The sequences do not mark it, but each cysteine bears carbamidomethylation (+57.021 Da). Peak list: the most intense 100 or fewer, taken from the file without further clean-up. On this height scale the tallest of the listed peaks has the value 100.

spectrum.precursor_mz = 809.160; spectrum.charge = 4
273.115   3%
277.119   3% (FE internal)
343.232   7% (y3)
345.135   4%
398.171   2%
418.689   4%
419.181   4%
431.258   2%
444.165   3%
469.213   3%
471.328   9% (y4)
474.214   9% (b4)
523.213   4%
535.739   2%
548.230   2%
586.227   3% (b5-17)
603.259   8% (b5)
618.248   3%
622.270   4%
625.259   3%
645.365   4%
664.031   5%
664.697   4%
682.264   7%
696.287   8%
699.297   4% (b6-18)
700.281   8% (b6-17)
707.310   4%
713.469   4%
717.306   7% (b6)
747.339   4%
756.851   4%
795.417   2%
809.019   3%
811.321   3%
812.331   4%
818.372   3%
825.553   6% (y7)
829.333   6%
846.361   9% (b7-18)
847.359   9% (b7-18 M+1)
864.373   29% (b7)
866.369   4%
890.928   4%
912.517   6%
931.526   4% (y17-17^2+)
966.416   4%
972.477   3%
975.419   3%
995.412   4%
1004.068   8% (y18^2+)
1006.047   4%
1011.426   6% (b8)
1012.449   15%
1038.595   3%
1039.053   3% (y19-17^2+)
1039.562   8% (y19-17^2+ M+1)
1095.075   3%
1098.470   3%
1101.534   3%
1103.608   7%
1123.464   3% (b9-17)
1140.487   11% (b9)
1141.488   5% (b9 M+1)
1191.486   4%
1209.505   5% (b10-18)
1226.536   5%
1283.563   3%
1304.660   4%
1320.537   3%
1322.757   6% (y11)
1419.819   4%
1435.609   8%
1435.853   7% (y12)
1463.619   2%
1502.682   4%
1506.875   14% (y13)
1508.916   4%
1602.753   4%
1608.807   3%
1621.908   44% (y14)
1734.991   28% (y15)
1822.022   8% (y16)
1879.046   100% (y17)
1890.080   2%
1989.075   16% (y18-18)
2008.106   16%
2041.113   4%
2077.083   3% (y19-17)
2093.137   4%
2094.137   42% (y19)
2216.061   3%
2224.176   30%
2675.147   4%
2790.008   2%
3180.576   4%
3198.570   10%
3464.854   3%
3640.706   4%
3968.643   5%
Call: ESKEENFFESQGSIDALCSHLLQLKPVK
Match probability: 0.99
Bonds covered: 17 of 27 | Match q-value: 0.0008 | Neutral mass: 3232.611 Da | Residues whose order the peaks leave open: E1-E4, C18-L21, L22-L24, P26-K28

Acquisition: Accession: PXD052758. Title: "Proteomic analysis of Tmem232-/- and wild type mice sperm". The material is from Mus musculus. The sample: material: sperm from caudal epididymis; time: 8 weeks old; multiplexed genotypes: Tmem232 knockout and wild type. Digested with trypsin. Run on timsTOF Pro. Multiply charged fragments may be listed at their singly charged m/z, since the data were charge-deconvoluted.